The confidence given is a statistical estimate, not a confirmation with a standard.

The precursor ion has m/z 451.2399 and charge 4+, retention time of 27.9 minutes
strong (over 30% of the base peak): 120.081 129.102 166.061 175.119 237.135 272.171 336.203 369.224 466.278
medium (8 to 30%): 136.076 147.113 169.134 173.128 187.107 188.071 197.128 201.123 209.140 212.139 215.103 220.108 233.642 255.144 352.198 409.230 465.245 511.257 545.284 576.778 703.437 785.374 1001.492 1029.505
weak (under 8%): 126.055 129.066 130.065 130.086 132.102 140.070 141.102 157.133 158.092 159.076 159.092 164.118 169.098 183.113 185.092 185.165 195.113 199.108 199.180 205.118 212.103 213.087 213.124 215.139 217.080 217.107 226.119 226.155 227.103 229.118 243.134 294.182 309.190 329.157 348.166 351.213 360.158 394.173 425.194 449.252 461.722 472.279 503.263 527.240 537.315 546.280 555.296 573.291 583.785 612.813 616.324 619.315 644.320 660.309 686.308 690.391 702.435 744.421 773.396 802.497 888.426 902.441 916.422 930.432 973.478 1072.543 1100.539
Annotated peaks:
mz,ion
141.102,int(AP-CO)
158.092,y1-NH3+
169.098,int(AP)
175.119,y1+
195.113,int(PP)
201.123,int(VE-CO)
209.140,a2+
215.139,int(EL-CO)
229.118,int(VE)
233.642,y4++
237.135,b2+
243.134,int(EL)
255.144,y2-NH3+
272.171,y2+
329.157,int(GDR)
336.203,b3+
351.213,y3-H2O+
352.198,y3-NH3+
369.224,y3+
449.252,y4-NH3+
465.245,b4+
466.278,y4+
511.257,b9++
537.315,y5+
555.296,y10++
576.778,b10++
612.813,y11++
Interpretation: VHVELDGDRMLAPPPR (confident)
Molecular formula: C78H128N24O23S
Backbone bonds with an ion: 12 of 15
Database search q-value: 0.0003
Neutral mass: 1800.930 Da
Stretches of unproven order: V1-H2, G7-R9

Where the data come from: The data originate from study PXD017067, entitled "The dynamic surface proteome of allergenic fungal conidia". Sample details: organism: Alternaria alternata; material: resting conidia. Enzymatic digestion was performed using trypsin. The mass spectrometer was Q Exactive.